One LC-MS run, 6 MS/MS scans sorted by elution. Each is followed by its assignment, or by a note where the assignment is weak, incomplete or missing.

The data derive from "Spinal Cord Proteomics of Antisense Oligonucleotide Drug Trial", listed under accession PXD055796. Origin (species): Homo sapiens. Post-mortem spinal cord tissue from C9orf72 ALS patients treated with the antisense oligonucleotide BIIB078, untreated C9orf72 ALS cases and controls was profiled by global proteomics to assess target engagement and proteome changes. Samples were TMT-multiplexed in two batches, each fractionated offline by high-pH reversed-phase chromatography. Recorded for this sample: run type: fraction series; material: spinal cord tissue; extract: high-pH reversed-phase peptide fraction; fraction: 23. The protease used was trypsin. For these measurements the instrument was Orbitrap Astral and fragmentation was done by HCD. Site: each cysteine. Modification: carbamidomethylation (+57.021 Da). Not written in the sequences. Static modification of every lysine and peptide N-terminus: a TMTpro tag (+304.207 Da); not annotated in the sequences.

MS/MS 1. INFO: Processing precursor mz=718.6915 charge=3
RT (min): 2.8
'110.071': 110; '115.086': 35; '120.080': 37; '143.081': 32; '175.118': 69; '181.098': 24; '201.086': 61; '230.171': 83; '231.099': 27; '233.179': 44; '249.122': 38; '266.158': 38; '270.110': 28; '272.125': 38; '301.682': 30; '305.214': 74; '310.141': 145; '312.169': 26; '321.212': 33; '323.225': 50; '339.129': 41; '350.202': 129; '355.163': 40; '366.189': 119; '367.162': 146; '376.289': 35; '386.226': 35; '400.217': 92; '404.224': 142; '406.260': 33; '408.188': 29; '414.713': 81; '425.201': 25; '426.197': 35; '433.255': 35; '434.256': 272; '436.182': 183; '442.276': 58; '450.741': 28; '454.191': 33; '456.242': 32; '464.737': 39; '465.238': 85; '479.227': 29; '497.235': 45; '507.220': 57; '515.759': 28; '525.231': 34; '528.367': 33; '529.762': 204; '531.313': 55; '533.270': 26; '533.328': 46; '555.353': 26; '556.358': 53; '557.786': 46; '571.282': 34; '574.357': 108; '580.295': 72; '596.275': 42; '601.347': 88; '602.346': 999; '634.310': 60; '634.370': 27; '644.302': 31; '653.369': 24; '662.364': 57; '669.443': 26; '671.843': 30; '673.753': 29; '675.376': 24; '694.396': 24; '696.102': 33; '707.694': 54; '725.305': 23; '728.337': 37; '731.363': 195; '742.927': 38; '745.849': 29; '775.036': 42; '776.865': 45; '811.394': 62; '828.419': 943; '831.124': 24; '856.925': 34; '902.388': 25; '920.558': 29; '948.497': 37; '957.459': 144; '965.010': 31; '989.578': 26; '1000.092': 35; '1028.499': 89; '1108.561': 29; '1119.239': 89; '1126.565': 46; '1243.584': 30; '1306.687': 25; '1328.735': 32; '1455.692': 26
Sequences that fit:
1. EPAPPN[Deamidated]GSAAEPPTEAASR (high, 95%)
Peak annotations: y1 175.118, y4 404.224, y5 533.270, y6 634.310, y7 731.363, y7^2+ 366.189, y8 828.419, y8^2+ 414.713, y9 957.459, y9^2+ 479.227, y10 1028.499, y13 1243.584, y15^2+ 728.337, y16^2+ 776.865, b1 434.256, b2 531.313, b3 602.346, b9 1126.565, y8-NH3 811.394, b9-H2O 1108.561, a1 406.260, a3 574.357, AA-CO internal 115.086, AA internal 143.081, AE internal 201.086, TE internal 231.099, PN[Deamidated]G internal 270.110, AAE internal 272.125, PPN[Deamidated] internal 310.141, PPN[Deamidated]G internal 367.162, EPPT internal 425.201, PPN[Deamidated]GS internal 454.191, PPN[Deamidated]GSA internal 525.231, tag ion 305.214

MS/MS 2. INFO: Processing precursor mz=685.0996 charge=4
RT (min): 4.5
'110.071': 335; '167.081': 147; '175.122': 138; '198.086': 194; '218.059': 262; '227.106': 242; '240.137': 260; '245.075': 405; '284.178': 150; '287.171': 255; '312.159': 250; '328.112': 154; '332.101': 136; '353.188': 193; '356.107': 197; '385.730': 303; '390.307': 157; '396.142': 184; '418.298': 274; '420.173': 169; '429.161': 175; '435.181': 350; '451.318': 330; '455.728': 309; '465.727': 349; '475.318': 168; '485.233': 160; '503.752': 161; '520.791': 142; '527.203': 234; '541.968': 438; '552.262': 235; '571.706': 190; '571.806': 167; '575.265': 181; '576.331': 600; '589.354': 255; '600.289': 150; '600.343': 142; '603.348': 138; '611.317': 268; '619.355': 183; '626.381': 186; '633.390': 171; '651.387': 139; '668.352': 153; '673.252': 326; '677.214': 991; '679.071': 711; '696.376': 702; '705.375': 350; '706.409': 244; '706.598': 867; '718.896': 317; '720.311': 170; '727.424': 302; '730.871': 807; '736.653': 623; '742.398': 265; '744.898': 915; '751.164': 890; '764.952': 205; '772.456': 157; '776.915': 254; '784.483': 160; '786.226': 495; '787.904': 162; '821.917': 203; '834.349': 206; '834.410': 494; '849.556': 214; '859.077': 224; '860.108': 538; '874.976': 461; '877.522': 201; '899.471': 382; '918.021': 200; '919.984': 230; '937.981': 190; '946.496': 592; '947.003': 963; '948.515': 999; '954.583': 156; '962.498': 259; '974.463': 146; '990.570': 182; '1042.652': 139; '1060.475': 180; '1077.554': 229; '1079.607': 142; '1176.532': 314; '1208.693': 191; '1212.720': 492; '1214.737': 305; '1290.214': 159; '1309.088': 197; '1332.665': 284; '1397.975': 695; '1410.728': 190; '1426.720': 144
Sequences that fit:
1. GDVEEDEAVPDSEQDIKPR as its M+1 isotope (low, 40%)
Peak annotations: y1 175.122, y9^2+ 696.376, y10^2+ 744.898, b3 576.331, b4 705.375, b5 834.410, y6-H2O 1042.652, b7-H2O 1060.475

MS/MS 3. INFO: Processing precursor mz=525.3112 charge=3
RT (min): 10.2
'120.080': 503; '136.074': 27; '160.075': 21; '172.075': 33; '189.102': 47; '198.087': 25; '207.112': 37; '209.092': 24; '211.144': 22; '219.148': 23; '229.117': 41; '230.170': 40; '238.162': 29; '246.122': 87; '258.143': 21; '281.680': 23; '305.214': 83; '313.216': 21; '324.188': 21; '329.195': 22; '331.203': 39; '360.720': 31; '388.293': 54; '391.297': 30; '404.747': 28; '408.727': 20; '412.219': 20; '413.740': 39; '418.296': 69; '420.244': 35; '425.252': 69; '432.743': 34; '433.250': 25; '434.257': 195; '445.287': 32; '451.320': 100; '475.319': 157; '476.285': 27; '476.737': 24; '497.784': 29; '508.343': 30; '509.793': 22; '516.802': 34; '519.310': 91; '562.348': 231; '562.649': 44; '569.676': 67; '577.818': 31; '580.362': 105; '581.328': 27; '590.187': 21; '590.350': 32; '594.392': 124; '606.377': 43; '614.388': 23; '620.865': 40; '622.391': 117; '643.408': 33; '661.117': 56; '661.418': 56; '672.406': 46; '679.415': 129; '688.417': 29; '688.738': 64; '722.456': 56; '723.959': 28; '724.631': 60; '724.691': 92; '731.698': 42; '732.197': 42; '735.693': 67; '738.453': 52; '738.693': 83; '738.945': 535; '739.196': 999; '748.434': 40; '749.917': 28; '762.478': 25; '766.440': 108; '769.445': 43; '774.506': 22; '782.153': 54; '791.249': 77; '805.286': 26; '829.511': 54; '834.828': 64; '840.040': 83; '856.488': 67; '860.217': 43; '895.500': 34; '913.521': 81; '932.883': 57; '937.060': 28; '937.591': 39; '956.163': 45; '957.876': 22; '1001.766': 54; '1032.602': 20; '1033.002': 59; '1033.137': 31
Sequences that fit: unassigned

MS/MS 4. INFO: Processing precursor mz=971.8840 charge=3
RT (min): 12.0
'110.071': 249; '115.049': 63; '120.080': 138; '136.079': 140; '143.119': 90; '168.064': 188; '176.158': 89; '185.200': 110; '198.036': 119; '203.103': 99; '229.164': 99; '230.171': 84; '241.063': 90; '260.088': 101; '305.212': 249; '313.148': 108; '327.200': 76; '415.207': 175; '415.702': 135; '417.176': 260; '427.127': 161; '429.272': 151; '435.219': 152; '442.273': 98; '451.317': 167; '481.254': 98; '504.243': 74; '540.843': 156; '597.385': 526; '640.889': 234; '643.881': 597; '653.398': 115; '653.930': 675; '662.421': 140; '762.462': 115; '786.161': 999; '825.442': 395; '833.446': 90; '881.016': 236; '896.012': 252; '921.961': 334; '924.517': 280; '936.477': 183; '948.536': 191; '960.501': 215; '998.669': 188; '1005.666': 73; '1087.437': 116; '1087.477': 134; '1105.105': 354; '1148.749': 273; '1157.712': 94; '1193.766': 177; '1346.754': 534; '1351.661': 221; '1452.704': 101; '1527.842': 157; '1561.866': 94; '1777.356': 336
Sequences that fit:
1. KLETLLHSMEVAQN[Deamidated]GMAK (low, 45%)
Peak annotations: y1 451.317, y3 653.398, y3^2+ 327.200, y5 825.442, b4^2+ 540.843, b5 1193.766, b5^2+ 597.385, b6^2+ 653.930, b10^2+ 896.012, y6-NH3 936.477, y11-H2O 1452.704, H immonium 110.071, tag ion 305.212

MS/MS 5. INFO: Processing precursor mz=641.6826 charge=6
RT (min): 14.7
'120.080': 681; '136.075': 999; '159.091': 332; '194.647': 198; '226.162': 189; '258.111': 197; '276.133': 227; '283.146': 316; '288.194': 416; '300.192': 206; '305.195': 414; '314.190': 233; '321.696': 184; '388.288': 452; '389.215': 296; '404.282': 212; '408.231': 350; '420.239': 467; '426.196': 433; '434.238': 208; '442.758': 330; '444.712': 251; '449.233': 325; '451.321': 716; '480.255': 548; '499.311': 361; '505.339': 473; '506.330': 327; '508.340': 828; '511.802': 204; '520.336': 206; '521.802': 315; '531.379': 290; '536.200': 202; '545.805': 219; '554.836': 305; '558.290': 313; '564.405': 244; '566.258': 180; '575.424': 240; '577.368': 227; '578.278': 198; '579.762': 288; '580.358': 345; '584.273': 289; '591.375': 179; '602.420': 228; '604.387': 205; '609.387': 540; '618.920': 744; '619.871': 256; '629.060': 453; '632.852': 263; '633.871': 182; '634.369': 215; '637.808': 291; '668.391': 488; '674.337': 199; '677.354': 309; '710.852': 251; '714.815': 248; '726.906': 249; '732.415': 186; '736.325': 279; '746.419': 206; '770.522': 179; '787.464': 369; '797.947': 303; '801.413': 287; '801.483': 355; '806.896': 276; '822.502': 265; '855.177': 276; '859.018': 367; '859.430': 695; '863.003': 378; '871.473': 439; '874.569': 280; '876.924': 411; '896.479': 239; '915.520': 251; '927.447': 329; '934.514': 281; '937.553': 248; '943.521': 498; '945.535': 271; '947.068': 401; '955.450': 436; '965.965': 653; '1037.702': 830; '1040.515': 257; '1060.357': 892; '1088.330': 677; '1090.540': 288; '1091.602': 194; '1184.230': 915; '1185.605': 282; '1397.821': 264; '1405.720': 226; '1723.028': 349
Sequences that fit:
1. SIYFQPPSFYVSAQDLPHIENGGVAVLTGK as its M+2 isotope (low, 60%)
Peak annotations: y1 451.321, y1^2+ 226.162, y2 508.340, y3 609.387, y3^2+ 305.195, b2 505.339, b3 668.391, b5 943.521, y3-H2O 591.375, y6-H2O 874.569, a5 915.520, F immonium 120.080, Y immonium 136.075

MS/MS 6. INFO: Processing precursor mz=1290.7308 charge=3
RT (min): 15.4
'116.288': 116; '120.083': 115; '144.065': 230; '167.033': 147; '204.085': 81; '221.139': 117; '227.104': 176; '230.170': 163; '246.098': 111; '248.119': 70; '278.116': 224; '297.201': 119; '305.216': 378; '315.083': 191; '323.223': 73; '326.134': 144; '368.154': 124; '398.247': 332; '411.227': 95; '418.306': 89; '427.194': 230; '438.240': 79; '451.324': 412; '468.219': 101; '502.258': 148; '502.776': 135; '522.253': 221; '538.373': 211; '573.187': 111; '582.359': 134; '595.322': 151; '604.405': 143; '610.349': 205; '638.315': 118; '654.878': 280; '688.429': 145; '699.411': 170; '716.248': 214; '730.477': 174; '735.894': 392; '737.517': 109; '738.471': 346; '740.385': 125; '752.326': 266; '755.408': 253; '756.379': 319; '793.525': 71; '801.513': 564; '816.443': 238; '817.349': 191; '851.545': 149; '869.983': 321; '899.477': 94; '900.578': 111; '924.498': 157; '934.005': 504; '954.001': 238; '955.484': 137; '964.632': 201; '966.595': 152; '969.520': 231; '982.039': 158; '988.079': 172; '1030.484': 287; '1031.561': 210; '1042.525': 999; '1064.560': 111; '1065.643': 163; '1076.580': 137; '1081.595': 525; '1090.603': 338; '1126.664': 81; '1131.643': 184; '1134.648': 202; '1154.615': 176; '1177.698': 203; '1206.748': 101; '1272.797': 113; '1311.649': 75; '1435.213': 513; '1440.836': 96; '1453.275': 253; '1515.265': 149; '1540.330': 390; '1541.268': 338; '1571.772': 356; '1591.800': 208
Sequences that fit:
1. KLTDENMSPLEALEPVLSSQNILSISK as its M+1 isotope (high, 85%)
Peak annotations: y1 451.324, y4 738.471, y5 851.545, y6 964.632, y8 1206.748, b1 737.517, b11^2+ 934.005, b12^2+ 969.520, b14^2+ 1090.603, b21^2+ 1453.275, b5-H2O 1177.698, b8-H2O^2+ 755.408, b14-H2O^2+ 1081.595, tag ion 305.216